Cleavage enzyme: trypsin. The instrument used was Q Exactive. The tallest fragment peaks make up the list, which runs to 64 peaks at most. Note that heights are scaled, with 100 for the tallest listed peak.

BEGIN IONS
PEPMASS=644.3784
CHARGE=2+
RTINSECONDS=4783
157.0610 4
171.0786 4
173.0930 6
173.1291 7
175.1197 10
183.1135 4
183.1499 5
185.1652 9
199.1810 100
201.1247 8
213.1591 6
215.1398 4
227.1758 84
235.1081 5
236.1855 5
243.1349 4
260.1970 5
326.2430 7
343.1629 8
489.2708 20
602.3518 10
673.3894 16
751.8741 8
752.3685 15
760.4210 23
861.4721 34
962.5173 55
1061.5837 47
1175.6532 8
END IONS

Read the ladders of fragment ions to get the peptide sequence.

Precursor (2+) at m/z 644.3784: neutral mass 1286.742 Da.

Beginning at water plus a proton (19.018), read the y ions from the C-terminus:
y2 260.1970: +241.1792 = a gap (could be K + L/I, in either order)
y4 489.2708: +229.0738 = a gap (could be D + N, in either order)
y5 602.3518: +113.0810 = L/I
y6 673.3894: +71.0376 = A
y7 760.4210: +87.0316 = S
y8 861.4721: +101.0511 = T
y9 962.5173: +101.0452 = T
y10 1061.5837: +99.0664 = V
From the final y ion to the full peptide (MH+): 226.17 = maybe L/I + L/I

In the b series, reading runs from the N-terminus and begins at a proton (1.007):
b2 227.1758: +226.1685 = maybe L/I + L/I
b3 326.2430: +99.0672 = V

Combined: <gap 226.1685>VTTSAL<gap 229.0738><gap 241.1792>. These steps give only the mass of each gap. I and L are not distinguished.

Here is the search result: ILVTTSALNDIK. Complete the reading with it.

226.1685: IL, 226.168 by calculation
229.0738: ND, 229.070 by calculation
241.1792: IK, 241.179 by calculation
Its calculated mass is 1286.745 Da, and the precursor gives 1286.742.

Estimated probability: 99%
Assigned peaks: internal VT-CO at 173.1291 | internal VT-H2O at 183.1135 | internal LV-CO at 185.1652 | a2 at 199.1810 | internal VT at 201.1247 | internal LV at 213.1591 | b2 at 227.1758 | y2 at 260.1970 | b3 at 326.2430 | internal LND at 343.1629 | y4 at 489.2708 | y5 at 602.3518 | y6 at 673.3894 | y7 at 760.4210 | y8 at 861.4721 | y9 at 962.5173 | y10 at 1061.5837